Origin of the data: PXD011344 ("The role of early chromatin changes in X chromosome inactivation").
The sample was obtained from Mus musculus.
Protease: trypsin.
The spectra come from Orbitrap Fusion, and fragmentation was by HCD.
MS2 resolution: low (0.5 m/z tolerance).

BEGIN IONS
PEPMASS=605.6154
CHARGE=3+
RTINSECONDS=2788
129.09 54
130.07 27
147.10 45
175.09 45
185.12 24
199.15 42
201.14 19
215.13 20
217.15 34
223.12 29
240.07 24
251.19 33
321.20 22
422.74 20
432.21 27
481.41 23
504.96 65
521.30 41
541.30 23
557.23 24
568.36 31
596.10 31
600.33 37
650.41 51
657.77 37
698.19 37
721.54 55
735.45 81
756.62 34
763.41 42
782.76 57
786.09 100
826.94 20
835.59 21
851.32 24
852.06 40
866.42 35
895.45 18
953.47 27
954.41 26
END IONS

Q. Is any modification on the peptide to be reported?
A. Nope.

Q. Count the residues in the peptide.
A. The peptide has 17 residues.

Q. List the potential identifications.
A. SSQEIETSSCLESLSSK
How sure: near certain

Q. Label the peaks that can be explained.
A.
mz,ion
129.09,y1-H2O
650.41,y6
147.10,y1
175.09,b2
763.41,y7
521.30,y5
866.42,y8
756.62,y14^2+
953.47,y9
432.21,b4
321.20,y3
422.74,b8-H2O^2+

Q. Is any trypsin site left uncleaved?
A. Missed cleavages: none.

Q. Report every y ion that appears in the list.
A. y1, y3, y5, y6, y7, y8, y9 and y14.

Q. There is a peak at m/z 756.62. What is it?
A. At m/z 756.62 the ion is y14^2+, which denotes the last 14 residues (EIETSSCLESLSSK), charge 2+.

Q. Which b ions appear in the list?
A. b2 and b4.